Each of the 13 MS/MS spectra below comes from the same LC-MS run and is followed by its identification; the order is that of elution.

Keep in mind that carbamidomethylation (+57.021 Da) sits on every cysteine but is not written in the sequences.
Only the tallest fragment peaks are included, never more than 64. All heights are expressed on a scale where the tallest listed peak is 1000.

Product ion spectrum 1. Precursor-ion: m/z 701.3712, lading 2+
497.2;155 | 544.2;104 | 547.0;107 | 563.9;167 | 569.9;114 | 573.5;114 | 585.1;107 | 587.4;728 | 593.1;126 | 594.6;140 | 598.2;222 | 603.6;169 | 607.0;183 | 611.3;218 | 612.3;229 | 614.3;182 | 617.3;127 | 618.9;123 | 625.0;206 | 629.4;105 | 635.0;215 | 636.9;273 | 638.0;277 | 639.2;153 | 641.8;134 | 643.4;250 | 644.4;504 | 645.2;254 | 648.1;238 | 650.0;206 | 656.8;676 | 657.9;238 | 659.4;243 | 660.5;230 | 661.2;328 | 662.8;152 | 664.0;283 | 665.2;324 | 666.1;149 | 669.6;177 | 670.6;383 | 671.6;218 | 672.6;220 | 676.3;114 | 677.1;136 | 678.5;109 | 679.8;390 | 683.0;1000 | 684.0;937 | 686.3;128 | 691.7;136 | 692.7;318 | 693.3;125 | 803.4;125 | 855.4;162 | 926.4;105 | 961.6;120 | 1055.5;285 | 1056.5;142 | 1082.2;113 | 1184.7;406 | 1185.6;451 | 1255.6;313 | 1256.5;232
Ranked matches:
  LAKERQEAEEAK (strong, 90%)
Precursor mass error: +1.3 ppm
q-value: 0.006
Protein's organism: Mus musculus
Measured neutral mass: 1400.728 Da
Identified fragments:
b10 1184.7
prec-H2O^2+ 692.7
b11 1255.6
b9 1055.5
b11 iso1 1256.5
b7 855.4
b9 iso1 1056.5
y6 676.3
b8 926.4

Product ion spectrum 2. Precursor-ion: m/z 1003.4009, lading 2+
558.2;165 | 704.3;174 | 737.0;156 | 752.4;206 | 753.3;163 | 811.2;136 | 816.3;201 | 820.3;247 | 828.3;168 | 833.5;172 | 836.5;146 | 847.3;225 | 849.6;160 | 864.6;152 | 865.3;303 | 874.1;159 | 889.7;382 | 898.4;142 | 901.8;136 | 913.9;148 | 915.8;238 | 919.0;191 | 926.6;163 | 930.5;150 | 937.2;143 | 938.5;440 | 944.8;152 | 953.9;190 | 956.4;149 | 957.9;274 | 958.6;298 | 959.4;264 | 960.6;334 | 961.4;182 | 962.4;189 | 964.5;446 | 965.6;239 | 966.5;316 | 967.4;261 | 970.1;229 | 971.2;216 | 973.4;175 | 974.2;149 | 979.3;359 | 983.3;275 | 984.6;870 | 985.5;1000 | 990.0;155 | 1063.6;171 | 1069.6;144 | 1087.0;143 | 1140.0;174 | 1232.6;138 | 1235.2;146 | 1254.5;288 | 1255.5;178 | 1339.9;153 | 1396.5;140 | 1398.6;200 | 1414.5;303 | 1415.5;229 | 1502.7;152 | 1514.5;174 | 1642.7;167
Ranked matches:
  YNSQVCGGSDRGSCNCGK (strong, 90%)
Precursor mass error: +1.8 ppm
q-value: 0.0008
Protein's organism: Mus musculus
Measured neutral mass: 2004.787 Da
Identified fragments:
y8 938.5
y16^2+ 865.3
y13 1414.5
y12 1254.5
y13 iso1 1415.5
b6 752.4
y12 iso1 1255.5
b15 1642.7
y13-H2O 1396.5

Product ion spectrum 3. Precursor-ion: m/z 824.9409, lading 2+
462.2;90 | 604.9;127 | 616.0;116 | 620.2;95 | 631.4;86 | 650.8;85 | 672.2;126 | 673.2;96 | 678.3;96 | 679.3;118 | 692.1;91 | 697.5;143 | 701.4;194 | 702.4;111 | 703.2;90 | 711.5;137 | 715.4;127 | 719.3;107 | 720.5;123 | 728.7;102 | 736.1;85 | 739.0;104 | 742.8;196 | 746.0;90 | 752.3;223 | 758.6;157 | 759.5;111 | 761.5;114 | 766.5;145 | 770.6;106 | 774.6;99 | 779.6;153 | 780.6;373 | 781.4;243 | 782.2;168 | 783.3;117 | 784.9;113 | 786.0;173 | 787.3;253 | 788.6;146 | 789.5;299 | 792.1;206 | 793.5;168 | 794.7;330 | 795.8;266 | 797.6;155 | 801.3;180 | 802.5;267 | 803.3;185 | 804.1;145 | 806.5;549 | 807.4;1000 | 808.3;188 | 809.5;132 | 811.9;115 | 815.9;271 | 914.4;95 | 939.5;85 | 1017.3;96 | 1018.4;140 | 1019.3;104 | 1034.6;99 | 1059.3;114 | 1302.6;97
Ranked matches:
  TTQEQLTKEKDTVK (strong, 90%)
Precursor mass error: -0.4 ppm
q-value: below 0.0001
Protein's organism: Mus musculus
Measured neutral mass: 1647.867 Da
Identified fragments:
prec-H2O^2+ 815.9
b7 802.5
b6 701.4
b9 1059.3
b6 iso1 702.4
y6 719.3
b11 1302.6
y4 462.2

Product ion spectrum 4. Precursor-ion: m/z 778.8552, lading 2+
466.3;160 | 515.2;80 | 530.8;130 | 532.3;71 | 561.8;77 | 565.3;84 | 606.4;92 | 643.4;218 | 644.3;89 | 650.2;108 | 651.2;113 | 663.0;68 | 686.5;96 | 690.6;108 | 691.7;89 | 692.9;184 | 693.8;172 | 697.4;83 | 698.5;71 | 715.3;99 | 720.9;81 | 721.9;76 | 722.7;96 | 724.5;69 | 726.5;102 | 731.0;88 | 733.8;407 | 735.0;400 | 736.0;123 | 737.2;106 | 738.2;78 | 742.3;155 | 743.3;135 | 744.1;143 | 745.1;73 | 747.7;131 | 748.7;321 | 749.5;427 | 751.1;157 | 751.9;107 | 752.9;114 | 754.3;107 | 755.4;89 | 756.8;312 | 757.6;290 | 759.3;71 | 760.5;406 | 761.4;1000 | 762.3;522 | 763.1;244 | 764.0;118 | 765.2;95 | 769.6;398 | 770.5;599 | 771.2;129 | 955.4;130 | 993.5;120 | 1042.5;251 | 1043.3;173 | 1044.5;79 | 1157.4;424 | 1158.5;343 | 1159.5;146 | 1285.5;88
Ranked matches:
  ATVKDSGEYECAAR (very strong, 99%)
Precursor mass error: +1.4 ppm
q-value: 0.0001
Protein's organism: Mus musculus
Measured neutral mass: 1555.696 Da
Identified fragments:
y10 1157.4
y10 iso1 1158.5
y9 1042.5
y11^2+ 643.4
y12^2+ 692.9
y9 iso1 1043.3
y8 955.4
y5 606.4
y11 1285.5
b5 515.2

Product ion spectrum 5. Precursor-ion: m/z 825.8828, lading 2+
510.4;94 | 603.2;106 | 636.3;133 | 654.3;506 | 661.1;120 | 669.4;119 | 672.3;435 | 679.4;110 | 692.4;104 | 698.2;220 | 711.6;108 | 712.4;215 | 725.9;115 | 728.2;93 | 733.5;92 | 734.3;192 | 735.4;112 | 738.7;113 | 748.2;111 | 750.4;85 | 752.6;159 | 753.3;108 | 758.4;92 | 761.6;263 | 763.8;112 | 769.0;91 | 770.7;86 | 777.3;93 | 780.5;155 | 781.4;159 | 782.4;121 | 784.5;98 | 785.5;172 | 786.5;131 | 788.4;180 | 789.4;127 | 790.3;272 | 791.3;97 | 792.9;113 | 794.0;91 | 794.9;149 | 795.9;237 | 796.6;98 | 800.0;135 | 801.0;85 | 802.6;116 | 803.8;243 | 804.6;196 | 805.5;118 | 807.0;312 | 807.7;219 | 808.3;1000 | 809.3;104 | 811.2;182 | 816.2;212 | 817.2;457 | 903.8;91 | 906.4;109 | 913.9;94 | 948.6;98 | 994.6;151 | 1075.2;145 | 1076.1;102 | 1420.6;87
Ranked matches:
  EALNSCNKMEIEGR (strong, 90%)
Precursor mass error: +0.5 ppm
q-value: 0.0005
Protein's organism: Mus musculus
Measured neutral mass: 1649.751 Da
Identified fragments:
prec-H2O^2+ 817.2
y13^2+ 761.6
y6 734.3
y11^2+ 669.4
y12^2+ 725.9
y6 iso1 735.4
y5 603.2

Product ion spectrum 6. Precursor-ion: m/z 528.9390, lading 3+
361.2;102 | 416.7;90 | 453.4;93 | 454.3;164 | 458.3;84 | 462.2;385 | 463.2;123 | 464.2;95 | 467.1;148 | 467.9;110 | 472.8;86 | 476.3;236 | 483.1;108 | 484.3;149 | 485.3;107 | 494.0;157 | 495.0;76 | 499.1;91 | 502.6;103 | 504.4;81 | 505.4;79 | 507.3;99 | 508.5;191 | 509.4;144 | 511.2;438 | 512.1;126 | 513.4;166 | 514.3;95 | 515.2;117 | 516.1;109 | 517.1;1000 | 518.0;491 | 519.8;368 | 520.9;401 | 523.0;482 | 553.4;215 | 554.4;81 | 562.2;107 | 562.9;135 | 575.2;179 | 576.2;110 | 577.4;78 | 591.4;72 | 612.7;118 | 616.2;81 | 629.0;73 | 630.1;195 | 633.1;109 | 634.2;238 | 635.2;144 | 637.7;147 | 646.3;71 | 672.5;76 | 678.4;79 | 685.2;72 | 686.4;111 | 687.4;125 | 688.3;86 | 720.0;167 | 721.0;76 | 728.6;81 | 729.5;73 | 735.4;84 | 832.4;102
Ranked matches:
  KALYGTTSETATWR (strong, 90%)
Precursor mass error: +0.5 ppm
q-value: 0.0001
Protein's organism: Mus musculus
Measured neutral mass: 1583.795 Da
Identified fragments:
prec-H2O^3+ 523.0
y3 462.2
y5 or b6 634.2
y3 iso1 463.2
b11^2+ 562.2
y2 361.2
b7 735.4
y5-H2O or b6-H2O 616.2

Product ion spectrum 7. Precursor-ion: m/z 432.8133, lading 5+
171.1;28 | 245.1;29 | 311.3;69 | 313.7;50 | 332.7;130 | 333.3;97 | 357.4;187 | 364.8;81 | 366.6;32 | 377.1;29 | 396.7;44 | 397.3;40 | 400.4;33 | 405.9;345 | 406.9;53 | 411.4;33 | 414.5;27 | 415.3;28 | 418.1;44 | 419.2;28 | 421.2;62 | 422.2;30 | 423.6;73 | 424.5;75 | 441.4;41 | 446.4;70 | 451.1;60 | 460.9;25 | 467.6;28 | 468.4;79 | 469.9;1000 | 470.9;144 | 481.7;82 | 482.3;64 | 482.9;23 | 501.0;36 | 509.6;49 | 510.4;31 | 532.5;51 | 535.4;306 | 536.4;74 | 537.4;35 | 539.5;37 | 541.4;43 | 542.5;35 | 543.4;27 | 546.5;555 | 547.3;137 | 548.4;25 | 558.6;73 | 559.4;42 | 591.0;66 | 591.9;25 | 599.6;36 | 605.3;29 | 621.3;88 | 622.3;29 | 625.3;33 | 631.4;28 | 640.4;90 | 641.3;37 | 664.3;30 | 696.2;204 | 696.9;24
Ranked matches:
  IKEEYEVAEMGAPHGSASVR (strong, 90%)
Precursor mass error: -0.7 ppm
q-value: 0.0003
Protein's organism: Mus musculus
Measured neutral mass: 2159.030 Da
Identified fragments:
y10^2+ 469.9
b9^2+ 546.5
y8^2+ 405.9
y11^2+ 535.4
y7-NH3 696.2
y11^3+ or y7^2+ 357.4
b5^2+ 332.7
b11^2+ or y18^3+ 640.4
b8^2+ 481.7

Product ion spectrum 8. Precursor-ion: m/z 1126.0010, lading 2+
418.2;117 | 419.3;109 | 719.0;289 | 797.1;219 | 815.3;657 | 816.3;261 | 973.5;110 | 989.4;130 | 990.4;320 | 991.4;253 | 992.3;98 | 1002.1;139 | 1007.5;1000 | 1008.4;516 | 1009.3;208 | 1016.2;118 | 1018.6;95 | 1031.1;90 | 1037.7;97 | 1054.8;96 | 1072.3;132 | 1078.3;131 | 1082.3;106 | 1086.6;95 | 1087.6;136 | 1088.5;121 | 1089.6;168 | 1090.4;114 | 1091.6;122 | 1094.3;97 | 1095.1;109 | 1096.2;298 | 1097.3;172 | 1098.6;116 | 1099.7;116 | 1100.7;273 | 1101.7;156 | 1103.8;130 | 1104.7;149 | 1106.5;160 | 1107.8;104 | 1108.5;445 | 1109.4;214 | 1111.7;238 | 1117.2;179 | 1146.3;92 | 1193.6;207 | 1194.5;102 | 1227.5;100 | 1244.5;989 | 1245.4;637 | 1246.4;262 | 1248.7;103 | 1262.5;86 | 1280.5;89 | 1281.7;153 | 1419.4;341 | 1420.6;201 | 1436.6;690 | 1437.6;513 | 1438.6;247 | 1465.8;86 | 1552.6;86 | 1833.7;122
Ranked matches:
  FTGHGAEDSRADQFANEWGR (strong, 90%)
Precursor mass error: +1.6 ppm
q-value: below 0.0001
Protein's organism: Mus musculus
Measured neutral mass: 2249.987 Da
Identified fragments:
y8 1007.5
b12 1244.5
y12 1436.6
b8 815.3
b12 iso1 1245.4
y8 iso1 1008.4
y12 iso1 1437.6
y8-NH3 990.4
y12^2+ 719.0
b8 iso1 816.3
y8-NH3 iso1 991.4
y10 1193.6
prec-H2O^2+ 1117.2
y18^2+ 1002.1
y8-H2O 989.4
b17 1833.7
y3 418.2
y17^2+ 973.5
y10 iso1 1194.5
b12-NH3 1227.5

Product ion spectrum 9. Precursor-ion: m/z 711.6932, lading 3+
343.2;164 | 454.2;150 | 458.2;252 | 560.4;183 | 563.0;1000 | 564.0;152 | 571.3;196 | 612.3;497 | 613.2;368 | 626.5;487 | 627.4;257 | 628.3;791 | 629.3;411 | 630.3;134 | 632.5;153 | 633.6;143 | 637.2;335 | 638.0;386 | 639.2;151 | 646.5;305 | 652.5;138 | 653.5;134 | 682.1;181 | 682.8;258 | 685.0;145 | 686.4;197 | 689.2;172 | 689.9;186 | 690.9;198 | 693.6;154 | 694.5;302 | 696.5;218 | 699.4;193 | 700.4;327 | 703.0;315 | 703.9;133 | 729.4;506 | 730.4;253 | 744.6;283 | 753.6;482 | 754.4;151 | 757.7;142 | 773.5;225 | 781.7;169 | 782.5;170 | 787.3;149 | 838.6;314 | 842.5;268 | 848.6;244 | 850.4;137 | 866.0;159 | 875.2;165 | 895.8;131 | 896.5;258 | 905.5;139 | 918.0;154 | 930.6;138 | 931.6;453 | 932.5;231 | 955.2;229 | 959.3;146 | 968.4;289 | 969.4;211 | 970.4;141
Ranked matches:
  VDMASNPAKETFITGLDAPR (strong, 90%)
Precursor mass error: +0.3 ppm
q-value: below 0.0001
Protein's organism: Mus musculus
Measured neutral mass: 2132.058 Da
Identified fragments:
y6 628.3
y7 729.4
b14^2+ 753.6
b18^2+ 931.6
y6 iso1 629.3
b13^2+ 703.0
b16^2+ 838.6
b12^2+ 646.5
y8 842.5
y7 iso1 730.4
y4 458.2
y5 571.3
y3 343.2

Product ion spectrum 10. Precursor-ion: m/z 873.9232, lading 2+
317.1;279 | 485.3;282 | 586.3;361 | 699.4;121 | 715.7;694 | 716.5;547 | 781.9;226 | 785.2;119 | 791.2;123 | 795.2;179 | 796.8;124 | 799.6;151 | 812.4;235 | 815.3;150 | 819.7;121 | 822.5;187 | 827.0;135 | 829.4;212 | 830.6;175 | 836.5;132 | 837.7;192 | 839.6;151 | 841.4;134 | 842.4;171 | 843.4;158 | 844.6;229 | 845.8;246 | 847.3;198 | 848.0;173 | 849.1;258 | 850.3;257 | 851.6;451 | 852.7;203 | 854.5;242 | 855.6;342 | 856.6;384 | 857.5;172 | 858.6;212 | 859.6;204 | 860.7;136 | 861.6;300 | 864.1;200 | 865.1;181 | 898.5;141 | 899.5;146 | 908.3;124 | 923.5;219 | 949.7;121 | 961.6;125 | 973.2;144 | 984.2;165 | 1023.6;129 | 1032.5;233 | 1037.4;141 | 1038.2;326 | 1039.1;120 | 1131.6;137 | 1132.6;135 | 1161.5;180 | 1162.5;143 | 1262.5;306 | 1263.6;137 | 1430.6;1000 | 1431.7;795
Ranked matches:
  CGVPDSGDFLLTPGSPK (strong, 90%)
Precursor mass error: +1.4 ppm
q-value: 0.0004
Protein's organism: Mus musculus
Measured neutral mass: 1745.832 Da
Identified fragments:
y14 1430.6
y14 iso1 1431.7
y14^2+ 715.7
y6 586.3
b12 1262.5
y5 485.3
b3 317.1
y8 812.4
b11 1161.5
b11 iso1 1162.5
b12 iso1 1263.6
y11 1131.6
y7 699.4

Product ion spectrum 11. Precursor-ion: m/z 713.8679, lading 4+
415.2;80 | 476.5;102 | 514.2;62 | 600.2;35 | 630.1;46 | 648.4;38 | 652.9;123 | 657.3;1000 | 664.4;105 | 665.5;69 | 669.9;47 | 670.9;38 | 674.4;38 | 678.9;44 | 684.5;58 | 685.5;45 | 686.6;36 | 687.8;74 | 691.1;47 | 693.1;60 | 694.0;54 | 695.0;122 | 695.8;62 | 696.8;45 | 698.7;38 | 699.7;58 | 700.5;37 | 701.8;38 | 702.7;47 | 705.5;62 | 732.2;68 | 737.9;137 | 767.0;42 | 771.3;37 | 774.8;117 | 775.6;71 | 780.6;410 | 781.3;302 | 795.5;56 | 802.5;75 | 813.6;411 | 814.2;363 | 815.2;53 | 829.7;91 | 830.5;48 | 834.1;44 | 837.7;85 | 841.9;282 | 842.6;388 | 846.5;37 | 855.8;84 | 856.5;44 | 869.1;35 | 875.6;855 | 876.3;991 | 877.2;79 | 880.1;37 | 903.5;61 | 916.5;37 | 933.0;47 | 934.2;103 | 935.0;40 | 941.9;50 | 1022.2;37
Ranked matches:
  DIWVQEPESKDVPALEITHTFLER (strong, 90%)
Precursor mass error: +1.1 ppm
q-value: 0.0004
Protein's organism: Mus musculus
Measured neutral mass: 2851.442 Da
Identified fragments:
y22^3+ 875.6
y21^3+ 813.6
y20^3+ 780.6
y19^3+ 737.9
y18^3+ 695.0
b11^2+ 664.4
y12^3+ 476.5
b3 415.2
y6 802.5
b4 514.2
y7 903.5
b6 771.3

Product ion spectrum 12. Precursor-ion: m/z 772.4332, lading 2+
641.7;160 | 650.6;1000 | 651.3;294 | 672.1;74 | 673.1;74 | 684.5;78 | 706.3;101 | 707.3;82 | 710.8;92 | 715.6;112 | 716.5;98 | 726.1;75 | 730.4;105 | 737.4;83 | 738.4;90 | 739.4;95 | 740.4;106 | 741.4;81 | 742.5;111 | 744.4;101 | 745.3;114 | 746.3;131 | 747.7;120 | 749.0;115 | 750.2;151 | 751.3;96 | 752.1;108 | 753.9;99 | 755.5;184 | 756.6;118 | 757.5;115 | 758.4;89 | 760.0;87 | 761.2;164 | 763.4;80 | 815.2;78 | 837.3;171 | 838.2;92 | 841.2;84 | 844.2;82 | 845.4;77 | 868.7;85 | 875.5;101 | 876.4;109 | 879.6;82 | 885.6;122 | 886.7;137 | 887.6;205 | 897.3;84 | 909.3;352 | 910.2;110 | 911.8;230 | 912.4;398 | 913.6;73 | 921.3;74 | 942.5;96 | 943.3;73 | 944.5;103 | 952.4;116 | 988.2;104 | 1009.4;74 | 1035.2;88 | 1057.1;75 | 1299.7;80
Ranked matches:
  MLPLTLNLLQEMK (very strong, 99%)
Precursor mass error: +0.3 ppm
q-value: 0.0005
Protein's organism: Mus musculus
Measured neutral mass: 1542.852 Da
Identified fragments:
y11^2+ 650.6
y7 875.5
y11 1299.7
prec-H2O^2+ 763.4
b9 1009.4

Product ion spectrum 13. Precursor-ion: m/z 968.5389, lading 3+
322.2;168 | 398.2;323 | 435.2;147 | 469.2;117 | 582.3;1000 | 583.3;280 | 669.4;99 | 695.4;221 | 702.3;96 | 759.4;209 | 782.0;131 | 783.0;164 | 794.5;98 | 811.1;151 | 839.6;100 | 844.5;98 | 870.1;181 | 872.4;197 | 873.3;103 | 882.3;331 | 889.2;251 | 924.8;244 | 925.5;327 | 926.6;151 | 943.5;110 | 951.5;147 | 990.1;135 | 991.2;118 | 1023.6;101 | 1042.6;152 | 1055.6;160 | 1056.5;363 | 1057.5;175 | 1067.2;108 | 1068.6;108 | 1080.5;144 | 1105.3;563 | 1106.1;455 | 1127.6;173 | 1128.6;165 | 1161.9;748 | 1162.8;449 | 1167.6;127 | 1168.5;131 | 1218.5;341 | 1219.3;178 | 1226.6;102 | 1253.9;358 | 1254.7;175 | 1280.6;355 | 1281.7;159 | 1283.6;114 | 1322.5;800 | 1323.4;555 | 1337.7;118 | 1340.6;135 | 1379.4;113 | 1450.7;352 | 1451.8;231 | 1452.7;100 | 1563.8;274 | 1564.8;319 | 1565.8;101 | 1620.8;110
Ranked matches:
  EASPLQSLLEVLGLLGGVAMMVLIAHLE (very strong, 99%)
Precursor mass error: +1.3 ppm
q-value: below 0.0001
Protein's organism: Mus musculus
Measured neutral mass: 2902.595 Da
Identified fragments:
y5 582.3
b26^2+ 1322.5
b23^2+ 1161.9
b22^2+ 1105.3
y9 1056.5
b25^2+ 1253.9
b12 1280.6
b14 1450.7
b24^2+ 1218.5
y8 925.5
y3 398.2
b15 iso1 1564.8
y5 iso1 583.3
b15 1563.8
b18^2+ 889.2
b19^2+ 924.8
b14 iso1 1451.8
y6 695.4
y9 iso1 1057.5
y10 1127.6
b21^2+ 1055.6
b12 iso1 1281.7
y8 iso1 926.6
b16^2+ 811.1
b20^2+ 990.1
y13 1340.6
b11 1167.6
b13 1337.7
y4 469.2
y12 1283.6
b16 1620.8
b10 1068.6
y11 1226.6
b17^2+ 839.6
y7 794.5

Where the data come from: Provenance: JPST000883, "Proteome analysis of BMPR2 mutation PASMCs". This one is from Mus musculus. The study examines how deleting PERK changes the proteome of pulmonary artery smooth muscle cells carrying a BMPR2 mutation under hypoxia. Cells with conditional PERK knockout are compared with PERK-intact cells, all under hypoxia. Sample conditions: material: pulmonary artery smooth muscle cells; genotype: BMPR2 mutant, PERK conditional knockout; treatment: hypoxia. The sample was digested using trypsin. Spectrometer: Orbitrap Fusion ETD. MS2 resolution: low (0.5 m/z tolerance).